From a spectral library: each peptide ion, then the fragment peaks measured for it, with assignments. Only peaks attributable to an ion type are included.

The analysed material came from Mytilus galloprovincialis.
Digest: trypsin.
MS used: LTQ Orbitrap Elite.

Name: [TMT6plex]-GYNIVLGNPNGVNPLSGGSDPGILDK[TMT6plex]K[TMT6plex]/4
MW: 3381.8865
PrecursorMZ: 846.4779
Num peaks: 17
136.076 16 Imm-Y
230.170 43 tag ion
270.109 18 internal DPG
287.191 7 b1
376.276 16 y1
450.256 13 b2
564.294 35 b3
649.387 15 a4
677.381 94 b4
733.536 10 y2
776.450 100 b5
889.533 18 b6
946.557 15 b7
961.649 14 y4
1060.599 29 b8
1131.744 12 y6
1228.802 27 y7
Confidence in the match: confident